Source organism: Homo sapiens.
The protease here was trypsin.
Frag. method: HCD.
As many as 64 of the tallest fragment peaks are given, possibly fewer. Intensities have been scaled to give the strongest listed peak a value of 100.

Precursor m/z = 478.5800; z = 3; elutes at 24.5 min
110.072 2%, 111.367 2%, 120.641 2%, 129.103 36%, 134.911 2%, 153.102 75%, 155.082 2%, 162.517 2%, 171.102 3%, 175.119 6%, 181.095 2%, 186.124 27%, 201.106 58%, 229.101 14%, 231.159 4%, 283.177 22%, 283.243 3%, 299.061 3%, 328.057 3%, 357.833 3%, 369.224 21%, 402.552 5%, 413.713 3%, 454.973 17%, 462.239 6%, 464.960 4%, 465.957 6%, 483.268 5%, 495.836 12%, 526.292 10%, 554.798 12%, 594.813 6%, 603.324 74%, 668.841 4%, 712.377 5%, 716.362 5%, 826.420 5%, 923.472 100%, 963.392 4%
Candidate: PMPGKPNTQNPPR
Assignment confidence: high, 90%
Other contenders: none
Chemical formula: C61H100N20O18S
Calculated monoisotopic mass: 1432.7245 Da
Precursor error: -4.4 ppm
Explained intensity: 67%
Protein match: Transport and Golgi organization protein 1 homolog (MIA3, Q5JRA6)
Protein's organism: Homo sapiens
Neutral mass: 1432.718 Da
Labelled peaks: 155.082 = internal PG, 175.119 = y1, 186.124 = internal GK, 201.106 = a2, 229.101 = b2, 283.177 = internal PGK, 369.224 = y3, 402.552 = y11³⁺, 413.713 = y7²⁺, 462.239 = y8²⁺, 483.268 = y4, 526.292 = y9²⁺, 554.798 = y10²⁺, 594.813 = y11-NH3²⁺, 603.324 = y11²⁺, 668.841 = y12²⁺, 712.377 = y6, 826.420 = y7, 923.472 = y8